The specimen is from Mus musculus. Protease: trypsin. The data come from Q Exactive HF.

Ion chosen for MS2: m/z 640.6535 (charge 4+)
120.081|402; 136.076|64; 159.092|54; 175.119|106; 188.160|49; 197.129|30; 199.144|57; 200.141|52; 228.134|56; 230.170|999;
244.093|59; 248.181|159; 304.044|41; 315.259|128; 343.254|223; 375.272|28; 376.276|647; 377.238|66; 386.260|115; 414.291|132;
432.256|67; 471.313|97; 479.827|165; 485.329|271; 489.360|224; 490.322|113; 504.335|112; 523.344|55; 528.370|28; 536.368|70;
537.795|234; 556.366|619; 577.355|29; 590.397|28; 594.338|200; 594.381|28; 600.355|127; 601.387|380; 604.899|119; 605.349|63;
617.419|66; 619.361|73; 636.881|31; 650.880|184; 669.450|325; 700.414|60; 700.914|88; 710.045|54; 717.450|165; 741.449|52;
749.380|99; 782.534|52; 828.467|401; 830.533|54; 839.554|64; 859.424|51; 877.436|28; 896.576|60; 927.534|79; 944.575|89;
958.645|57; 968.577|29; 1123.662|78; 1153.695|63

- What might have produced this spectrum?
  - [+229.1629]-LAAAILGGVDQIHIK[+229.1629]PGAK[+229.1629] (firm, 99%)

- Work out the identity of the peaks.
  376.276,y(1)+
504.335,y(3)+
601.387,y(4)+
958.645,y(5)+
479.827,y(5)++
536.368,y(6)++
604.899,y(7)++
343.254,b(1)+
414.291,b(2)+
485.329,b(3)+
556.366,b(4)+
669.450,b(5)+
782.534,b(6)+
839.554,b(7)+
896.576,b(8)+
471.313,y(5)-NH3++
315.259,a(1)+
528.370,a(4)+
228.134,int LGG
244.093,int DQ
230.170,whole tag

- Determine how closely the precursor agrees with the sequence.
  The mass error is -1.2 ppm, as the calculated m/z is 640.6543.

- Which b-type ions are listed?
  b1, b2, b3, b4, b5, b6, b7 and b8.

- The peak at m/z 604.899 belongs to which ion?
  m/z 604.899: y(7)++, the last 7 residues (HIKPGAK), charge 2+.